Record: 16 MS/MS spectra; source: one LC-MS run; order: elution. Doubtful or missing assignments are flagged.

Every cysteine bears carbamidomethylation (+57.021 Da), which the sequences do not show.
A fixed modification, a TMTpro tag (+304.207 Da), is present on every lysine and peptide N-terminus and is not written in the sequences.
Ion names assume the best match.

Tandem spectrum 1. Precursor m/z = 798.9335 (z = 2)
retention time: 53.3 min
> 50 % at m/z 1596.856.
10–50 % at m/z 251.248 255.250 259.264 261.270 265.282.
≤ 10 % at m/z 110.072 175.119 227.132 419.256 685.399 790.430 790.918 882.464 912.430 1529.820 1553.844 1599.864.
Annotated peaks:
175.119: y1 +R
685.399: y7
419.256: b1 +N
790.430: precursor-NH3++
1596.856: precursor
110.072: H immonium
Match: NCPHVVVGTPGR
P(correct): 0.90
Elemental formula: C62[13C]7H114N20[15N]2O19S
Mass error: -0.1 ppm
Explained intensity: 52%
Bonds covered: 3 of 11
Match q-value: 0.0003
Residues whose order the peaks leave open: C2-V5, V6-G11

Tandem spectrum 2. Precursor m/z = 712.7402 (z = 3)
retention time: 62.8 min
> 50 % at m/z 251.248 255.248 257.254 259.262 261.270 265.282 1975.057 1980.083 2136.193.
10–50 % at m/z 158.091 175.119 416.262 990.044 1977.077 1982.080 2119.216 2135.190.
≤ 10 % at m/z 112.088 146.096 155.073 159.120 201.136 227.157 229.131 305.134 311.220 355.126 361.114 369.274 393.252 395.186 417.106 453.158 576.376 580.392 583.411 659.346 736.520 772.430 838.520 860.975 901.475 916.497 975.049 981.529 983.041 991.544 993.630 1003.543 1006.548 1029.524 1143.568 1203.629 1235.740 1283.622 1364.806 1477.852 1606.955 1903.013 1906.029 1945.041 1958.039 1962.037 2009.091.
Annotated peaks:
175.119: y1 +R
416.262: y3 +QL
659.346: y5 +QD
772.430: y6 +L
901.475: y7 +E
1029.524: y8 +Q
1143.568: y9 +N
993.630: b3 +KQQ
1235.740: b5 +NQ
1477.852: b7 +EL
860.975: b9++ +QD
158.091: y1-NH3
916.497: b10-NH3++
1945.041: b11-NH3
2136.193: precursor
112.088: R-NH3 immonium
Match: KQQNQELQDQLR
P(correct): 0.90
Elemental formula: C78[13C]14H156N24[15N]4O29
Mass error: +2.0 ppm
Explained intensity: 17%
Bonds covered: 7 of 11
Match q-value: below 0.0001
Residues whose order the peaks leave open: K1-Q3, Q8-D9, Q10-L11

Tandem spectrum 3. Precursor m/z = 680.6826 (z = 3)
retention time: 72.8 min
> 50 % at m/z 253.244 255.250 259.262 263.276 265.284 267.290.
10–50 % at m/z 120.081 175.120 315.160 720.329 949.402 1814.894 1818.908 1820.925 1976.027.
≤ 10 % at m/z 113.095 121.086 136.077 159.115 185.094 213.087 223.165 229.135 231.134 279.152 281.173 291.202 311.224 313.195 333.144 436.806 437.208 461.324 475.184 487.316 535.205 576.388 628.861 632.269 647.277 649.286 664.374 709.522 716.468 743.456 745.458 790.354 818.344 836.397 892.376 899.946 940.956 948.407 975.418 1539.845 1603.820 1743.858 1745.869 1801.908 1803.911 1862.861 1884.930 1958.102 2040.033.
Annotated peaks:
175.120: y1 +R
437.208: y3 +FD
649.286: y5 +PD
720.329: y6 +A
892.376: y8 +GD
1603.820: b9
535.205: y4-NH3
632.269: y5-NH3
818.344: y7-NH3
975.418: y9-CH4SO
1801.908: b11-CH4SO
709.522: a1
2040.033: precursor
120.081: F immonium
136.077: Y immonium
121.086: F immonium M+1
Match: KYTM[+15.9949]GDAPDFDR
P(correct): 0.90
Elemental formula: C77[13C]14H140N18[15N]4O28S
Mass error: -1.0 ppm
Explained intensity: 15%
Bonds covered: 5 of 11
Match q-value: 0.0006
Residues whose order the peaks leave open: K1-M4, G5-D6, P8-D9, F10-D11

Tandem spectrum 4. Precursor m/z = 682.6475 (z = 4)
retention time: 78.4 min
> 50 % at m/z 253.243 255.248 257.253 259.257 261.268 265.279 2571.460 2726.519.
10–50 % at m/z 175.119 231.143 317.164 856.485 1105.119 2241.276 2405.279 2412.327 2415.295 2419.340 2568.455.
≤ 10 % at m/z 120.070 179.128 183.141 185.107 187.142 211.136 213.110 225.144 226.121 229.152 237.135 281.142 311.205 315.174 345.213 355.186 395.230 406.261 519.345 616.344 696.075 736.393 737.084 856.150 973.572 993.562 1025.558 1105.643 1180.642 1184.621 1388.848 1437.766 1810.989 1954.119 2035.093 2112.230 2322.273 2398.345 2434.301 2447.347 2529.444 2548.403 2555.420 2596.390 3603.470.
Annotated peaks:
175.119: y1 +R
616.344: y5
1184.621: y10
1437.766: y12 +PR
1105.119: y16++
737.084: y16+++
406.261: b1 +T
519.345: b2 +L
2112.230: b13
2241.276: b14 +E
Match: TLPQNKPRPLTQEEIAQR
P(correct): 0.90
Elemental formula: C107[13C]14H205N31[15N]4O35
Mass error: -2.9 ppm
Explained intensity: 7%
Bonds covered: 7 of 17
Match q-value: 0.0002
Residues whose order the peaks leave open: P3-K6, P7-R8, P9-E13, I15-Q17

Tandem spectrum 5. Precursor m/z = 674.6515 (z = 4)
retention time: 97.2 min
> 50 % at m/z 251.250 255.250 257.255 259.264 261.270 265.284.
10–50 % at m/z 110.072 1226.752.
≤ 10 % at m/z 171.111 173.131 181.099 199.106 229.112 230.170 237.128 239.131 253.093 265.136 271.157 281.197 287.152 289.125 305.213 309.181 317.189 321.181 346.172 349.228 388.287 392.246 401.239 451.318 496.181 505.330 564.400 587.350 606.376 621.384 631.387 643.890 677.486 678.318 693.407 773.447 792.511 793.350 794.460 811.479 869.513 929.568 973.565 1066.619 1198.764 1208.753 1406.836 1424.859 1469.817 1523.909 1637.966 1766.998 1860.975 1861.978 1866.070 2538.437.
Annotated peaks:
451.318: y1 +K
564.400: y2 +L
677.486: y3 +L
792.511: y4 +D
929.568: y5 +H
1469.817: y10
392.246: b1 +S
505.330: b2 +L
606.376: b3 +T
693.407: b4 +S
794.460: b5 +T
1226.752: b6 +K
1424.859: b8 +PT
1523.909: b9 +V
1637.966: b10 +N
1766.998: b11 +E
1208.753: b6-H2O
1406.836: b8-H2O
1198.764: a6
110.072: H immonium
305.213: intact tag
Match: SLTSTKPTVNEHDLLK
P(correct): 0.99
Elemental formula: C101[13C]21H206N24[15N]6O36
Mass error: +1.2 ppm
Explained intensity: 17%
Bonds covered: 14 of 15
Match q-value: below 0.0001
Residues whose order the peaks leave open: P7-T8

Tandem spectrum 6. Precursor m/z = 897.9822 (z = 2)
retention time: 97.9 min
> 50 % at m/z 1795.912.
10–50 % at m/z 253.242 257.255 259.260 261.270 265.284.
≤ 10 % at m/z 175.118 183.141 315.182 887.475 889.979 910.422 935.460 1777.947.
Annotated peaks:
175.118: y1 +R
935.460: y8
Match: VTQQVNPIFSDSR
P(correct): 0.60

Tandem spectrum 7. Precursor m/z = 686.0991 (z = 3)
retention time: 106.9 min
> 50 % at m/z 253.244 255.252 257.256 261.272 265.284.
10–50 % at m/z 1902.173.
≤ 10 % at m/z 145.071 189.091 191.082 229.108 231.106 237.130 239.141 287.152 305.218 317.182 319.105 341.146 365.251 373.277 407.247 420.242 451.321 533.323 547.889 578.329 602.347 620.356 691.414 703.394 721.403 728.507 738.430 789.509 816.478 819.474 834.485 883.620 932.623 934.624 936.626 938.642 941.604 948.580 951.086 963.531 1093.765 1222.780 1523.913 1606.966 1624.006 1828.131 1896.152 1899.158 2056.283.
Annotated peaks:
451.321: y1 +K
883.620: y2 +K
1093.765: y4 +PL
1222.780: y5 +E
420.242: b1 +D
533.323: b2 +I
620.356: b3 +S
721.403: b4 +T
834.485: b5 +L
963.531: b6 +E
602.347: b3-H2O
703.394: b4-H2O
816.478: b5-H2O
2056.283: precursor
Match: DISTLEPLKK
P(correct): 0.55
Also possible: DLSTIEPLKK (prob. 0.30)
The sequence fits with Ile and with Leu.

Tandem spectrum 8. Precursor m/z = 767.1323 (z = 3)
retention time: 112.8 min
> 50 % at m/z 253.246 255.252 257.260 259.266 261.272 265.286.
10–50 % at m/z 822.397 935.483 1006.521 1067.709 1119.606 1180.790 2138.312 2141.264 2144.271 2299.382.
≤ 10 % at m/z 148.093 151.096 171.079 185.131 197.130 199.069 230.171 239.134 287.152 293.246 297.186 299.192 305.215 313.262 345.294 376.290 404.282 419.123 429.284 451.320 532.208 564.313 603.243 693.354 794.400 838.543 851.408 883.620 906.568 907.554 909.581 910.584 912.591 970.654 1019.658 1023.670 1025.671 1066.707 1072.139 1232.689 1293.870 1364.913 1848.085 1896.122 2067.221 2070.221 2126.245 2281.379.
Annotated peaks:
451.320: y1 +K
883.620: y2 +K
970.654: y3 +S
1067.709: y4 +P
1180.790: y5 +I
1293.870: y6 +I
1364.913: y7 +A
1896.122: y11
404.282: b1 +V
564.313: b2 +C
693.354: b3 +E
822.397: b4 +E
935.483: b5 +I
1006.521: b6 +A
1119.606: b7 +I
1232.689: b8 +I
376.290: a1
794.400: a4
2299.382: precursor
305.215: intact tag
Match: VCEEIAIIPSKK
P(correct): 0.99
Elemental formula: C85[13C]21H182N18[15N]6O28S
Mass error: -2.3 ppm
Explained intensity: 24%
Bonds covered: 11 of 11
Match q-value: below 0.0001
Residues whose order the peaks leave open: none

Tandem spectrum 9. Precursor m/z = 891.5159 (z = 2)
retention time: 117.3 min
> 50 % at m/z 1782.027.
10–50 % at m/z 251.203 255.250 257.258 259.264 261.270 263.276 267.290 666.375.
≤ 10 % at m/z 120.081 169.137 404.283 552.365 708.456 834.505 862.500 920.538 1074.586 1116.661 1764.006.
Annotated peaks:
552.365: y2 +TK
708.456: y4 +GV
920.538: y6 +PD
1116.661: y8 +PV
404.283: b1 +V
666.375: b3 +FD
862.500: b5 +PV
1074.586: b7 +PD
834.505: a5
1782.027: precursor
120.081: F immonium
Match: VFDPVPDGVTK
P(correct): 0.90
Elemental formula: C70[13C]14H134N14[15N]4O23
Mass error: -2.7 ppm
Explained intensity: 49%
Bonds covered: 5 of 10
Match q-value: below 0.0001
Residues whose order the peaks leave open: F2-D3, P4-V5, P6-D7, G8-V9, T10-K11

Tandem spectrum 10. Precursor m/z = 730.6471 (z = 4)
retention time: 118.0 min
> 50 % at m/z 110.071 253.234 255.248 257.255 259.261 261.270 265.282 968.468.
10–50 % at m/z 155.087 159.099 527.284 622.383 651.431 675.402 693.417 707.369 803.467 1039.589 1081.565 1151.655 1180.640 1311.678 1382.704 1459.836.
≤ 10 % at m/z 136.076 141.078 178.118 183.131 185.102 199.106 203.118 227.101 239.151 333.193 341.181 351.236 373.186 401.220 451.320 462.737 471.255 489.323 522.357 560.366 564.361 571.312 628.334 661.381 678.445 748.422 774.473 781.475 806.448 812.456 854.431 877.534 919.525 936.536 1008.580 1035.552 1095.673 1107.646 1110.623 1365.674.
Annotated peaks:
451.320: y1 +K
678.445: y3 +NL
675.402: b4
812.456: b5 +H
1039.589: b7 +LN
1110.623: b8 +A
110.071: H immonium
Match: AAEVHLNAPDVDVHGPEWNLK
P(correct): 0.90
Elemental formula: C119[13C]14H205N31[15N]4O38
Mass error: +2.0 ppm
Explained intensity: 11%
Bonds covered: 6 of 20
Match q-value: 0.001
Residues whose order the peaks leave open: A1-V4, L6-N7, P9-W18, N19-L20

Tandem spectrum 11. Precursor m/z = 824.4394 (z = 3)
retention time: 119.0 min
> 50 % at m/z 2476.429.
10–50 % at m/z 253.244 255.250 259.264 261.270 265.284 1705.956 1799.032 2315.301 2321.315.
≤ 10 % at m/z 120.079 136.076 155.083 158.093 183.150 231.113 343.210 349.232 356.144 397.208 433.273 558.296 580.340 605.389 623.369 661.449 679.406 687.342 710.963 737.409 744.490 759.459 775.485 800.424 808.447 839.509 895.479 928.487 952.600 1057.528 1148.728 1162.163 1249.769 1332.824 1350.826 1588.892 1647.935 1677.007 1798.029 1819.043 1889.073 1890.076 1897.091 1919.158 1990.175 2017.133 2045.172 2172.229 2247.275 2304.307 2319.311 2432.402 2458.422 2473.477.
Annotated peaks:
605.389: y3 +PGK
759.459: y5 +PG
744.490: b4
1057.528: y8-NH3
136.076: Y immonium
Match: LNVLSSGCVYEEGPGPGK
P(correct): 0.60
Also possible: DLGRLRGLDNSSVAPSAPGER (prob. 0.10)
The fragments do not clearly separate these candidates.

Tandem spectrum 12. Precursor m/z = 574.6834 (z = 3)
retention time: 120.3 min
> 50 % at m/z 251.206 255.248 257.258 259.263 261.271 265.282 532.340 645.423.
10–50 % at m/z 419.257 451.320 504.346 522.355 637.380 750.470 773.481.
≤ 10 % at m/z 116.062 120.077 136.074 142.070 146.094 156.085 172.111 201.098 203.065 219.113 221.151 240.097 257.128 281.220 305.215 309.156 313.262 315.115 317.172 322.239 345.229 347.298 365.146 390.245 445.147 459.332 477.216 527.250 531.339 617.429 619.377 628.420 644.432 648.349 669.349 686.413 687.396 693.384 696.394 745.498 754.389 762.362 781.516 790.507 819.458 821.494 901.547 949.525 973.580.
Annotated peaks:
451.320: y1 +K
522.355: y2 +A
637.380: y3 +D
750.470: y4 +I
821.494: y5 +A
419.257: b1 +N
532.340: b2 +I
645.423: b3 +I
773.481: b4 +Q
901.547: b5 +Q
619.377: y3-H2O
504.346: a2
617.429: a3
305.215: intact tag
Match: NIIQQAIDAK
P(correct): 0.99
Elemental formula: C64[13C]14H134N16[15N]4O22
Mass error: -2.8 ppm
Explained intensity: 35%
Bonds covered: 9 of 9
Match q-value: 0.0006
Residues whose order the peaks leave open: none

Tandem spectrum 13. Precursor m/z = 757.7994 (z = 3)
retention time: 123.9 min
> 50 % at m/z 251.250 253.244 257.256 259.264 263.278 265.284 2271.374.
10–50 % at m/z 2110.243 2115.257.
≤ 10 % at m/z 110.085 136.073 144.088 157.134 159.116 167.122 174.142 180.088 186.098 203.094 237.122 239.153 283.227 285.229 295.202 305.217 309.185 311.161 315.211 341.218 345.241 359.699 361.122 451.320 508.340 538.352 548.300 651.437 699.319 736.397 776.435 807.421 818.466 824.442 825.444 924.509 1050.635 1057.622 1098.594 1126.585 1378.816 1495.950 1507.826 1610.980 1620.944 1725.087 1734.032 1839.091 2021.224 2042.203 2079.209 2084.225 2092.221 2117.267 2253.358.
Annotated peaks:
451.320: y1 +K
538.352: y2 +S
651.437: y3 +I
1610.980: y9
1839.091: y11 +DL
548.300: b2 +QD
1378.816: b7
1620.944: b9 +EL
1734.032: b10 +I
2271.374: precursor
305.217: intact tag
Match: QDLDKGLELISK
P(correct): 0.90
Elemental formula: C83[13C]21H178N18[15N]6O30
Mass error: +4.2 ppm
Explained intensity: 12%
Bonds covered: 7 of 11
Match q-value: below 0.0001
Residues whose order the peaks leave open: D4-L7, E8-L9

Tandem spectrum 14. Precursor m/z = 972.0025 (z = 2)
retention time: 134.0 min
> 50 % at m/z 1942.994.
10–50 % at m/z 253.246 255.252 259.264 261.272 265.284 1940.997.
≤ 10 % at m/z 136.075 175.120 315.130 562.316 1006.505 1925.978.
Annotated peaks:
175.120: y1 +R
1006.505: y9
562.316: b3 +AAD
1942.994: precursor
136.075: Y immonium
Match: AADFIDQALAYNNGR
P(correct): 0.60

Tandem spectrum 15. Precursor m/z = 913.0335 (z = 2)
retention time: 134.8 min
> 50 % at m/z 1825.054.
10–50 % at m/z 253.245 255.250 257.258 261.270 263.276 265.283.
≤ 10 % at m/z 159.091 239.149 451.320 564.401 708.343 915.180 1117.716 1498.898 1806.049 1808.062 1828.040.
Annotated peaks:
451.320: y1 +K
564.401: y2 +L
1117.716: y7
708.343: b4
1825.054: precursor
Match: SDSNPLTEILK
P(correct): 0.90
Elemental formula: C68[13C]14H139N15[15N]4O26
Mass error: +1.9 ppm
Explained intensity: 43%
Bonds covered: 3 of 10
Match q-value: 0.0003
Residues whose order the peaks leave open: S1-N4, P5-I9

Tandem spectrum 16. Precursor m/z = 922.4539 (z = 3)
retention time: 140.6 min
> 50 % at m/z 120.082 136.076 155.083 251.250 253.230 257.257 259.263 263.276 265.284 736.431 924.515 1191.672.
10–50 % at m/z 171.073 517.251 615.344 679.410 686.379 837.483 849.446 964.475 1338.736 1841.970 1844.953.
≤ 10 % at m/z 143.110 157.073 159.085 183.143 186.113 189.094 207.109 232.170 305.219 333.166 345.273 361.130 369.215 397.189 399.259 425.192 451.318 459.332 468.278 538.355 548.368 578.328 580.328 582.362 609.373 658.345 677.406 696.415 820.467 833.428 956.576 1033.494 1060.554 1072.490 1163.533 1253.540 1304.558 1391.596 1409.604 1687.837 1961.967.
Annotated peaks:
451.318: y1 +K
582.362: y2 +M
679.410: y3 +P
736.431: y4 +G
837.483: y5 +T
924.515: y6 +S
1191.672: y9 +PGI
1338.736: y10 +F
468.278: b1 +Y
615.344: b2 +F
686.379: b3 +A
849.446: b4 +Y
964.475: b5 +D
1253.540: b7 +CE
820.467: y5-NH3
1409.604: b9-H2O
120.082: F immonium
136.076: Y immonium
Match: YFAYDCESSFPGISTGPMK
P(correct): 0.99
Elemental formula: C113[13C]14H187N23[15N]4O37S2
Mass error: +0.9 ppm
Explained intensity: 40%
Bonds covered: 14 of 18
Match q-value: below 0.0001
Residues whose order the peaks leave open: C6-E7, P11-I13

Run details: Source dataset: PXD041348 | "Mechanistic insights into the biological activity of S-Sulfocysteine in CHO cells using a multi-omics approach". Sample from Cricetulus griseus. Recorded for this sample: run type: fraction series; strain: CHO-K1 GS; material: cells; extract: tryptic peptides, high pH reversed-phase fraction; fraction: fraction 3. The proteins had been digested by trypsin. Measured on timsTOF Pro.